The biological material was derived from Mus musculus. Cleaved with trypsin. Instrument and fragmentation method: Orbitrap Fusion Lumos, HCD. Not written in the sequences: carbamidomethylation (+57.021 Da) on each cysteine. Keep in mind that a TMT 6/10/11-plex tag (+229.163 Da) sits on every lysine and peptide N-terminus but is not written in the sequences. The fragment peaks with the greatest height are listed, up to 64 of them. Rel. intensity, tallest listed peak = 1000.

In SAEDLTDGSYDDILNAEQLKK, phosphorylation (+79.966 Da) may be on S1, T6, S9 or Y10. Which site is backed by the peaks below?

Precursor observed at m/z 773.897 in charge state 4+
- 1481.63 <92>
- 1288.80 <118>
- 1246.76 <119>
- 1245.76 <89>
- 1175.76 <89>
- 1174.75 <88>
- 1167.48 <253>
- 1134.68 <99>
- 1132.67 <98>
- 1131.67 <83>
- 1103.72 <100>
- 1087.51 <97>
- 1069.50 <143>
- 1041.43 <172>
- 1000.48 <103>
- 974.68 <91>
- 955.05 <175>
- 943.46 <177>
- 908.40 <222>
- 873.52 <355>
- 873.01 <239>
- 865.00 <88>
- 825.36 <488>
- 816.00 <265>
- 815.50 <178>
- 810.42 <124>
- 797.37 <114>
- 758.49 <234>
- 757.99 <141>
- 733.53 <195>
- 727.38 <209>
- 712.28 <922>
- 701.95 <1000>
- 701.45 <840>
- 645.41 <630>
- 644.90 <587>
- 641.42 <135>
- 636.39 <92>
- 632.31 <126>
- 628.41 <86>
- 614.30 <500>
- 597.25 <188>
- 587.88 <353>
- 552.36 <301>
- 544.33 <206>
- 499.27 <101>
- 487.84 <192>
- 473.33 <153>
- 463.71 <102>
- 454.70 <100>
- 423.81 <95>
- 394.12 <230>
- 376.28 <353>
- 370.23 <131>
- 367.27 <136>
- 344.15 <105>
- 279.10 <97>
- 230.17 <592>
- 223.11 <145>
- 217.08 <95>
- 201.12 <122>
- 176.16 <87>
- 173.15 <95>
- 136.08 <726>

Agreement with b3 at 597.25, b4 at 712.28 and b5 at 825.36 is found for S1 but not for T6. Placement on S1 fits b3 at 597.25, b4 at 712.28 and b5 at 825.36; placement on S9 does not. There is a fit between b3 at 597.25, b4 at 712.28 and b5 at 825.36 and S1, and none between b3 at 597.25, b4 at 712.28 and b5 at 825.36 and Y10. The site turns out to be S1: S[+79.9663]AEDLTDGSYDDILNAEQLKK.

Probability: 0.99
Matched peaks: 136.08: immonium Y, 217.08: internal TD, 230.17: intact tag, 279.10: internal YD, 344.15: internal DDI, 367.27: y2++, 370.23: b2-H3PO4, 376.28: y1, 394.12: internal YDD, 423.81: y3++, 487.84: y4++, 499.27: b3-H3PO4, 552.36: y5++, 587.88: y6++, 597.25: b3, 614.30: b4-H3PO4, 636.39: y7-NH3++, 644.90: y7++, 645.41: y7++ iso1, 701.45: y8++, 701.95: y8++ iso1, 712.28: b4, 727.38: b5-H3PO4, 733.53: y2, 757.99: y9++, 758.49: y9++ iso1, 797.37: a5, 815.50: y10++, 816.00: y10++ iso1, 825.36: b5, 873.01: y11++, 873.52: y11++ iso1, 908.40: b6-H2O, 943.46: b7-H3PO4, 974.68: y4, 1000.48: b8-H3PO4, 1041.43: b7, 1087.51: b9-H3PO4, 1103.72: y5, 1167.48: b9-H2O, 1174.75: y6, 1175.76: y6 iso1, 1288.80: y7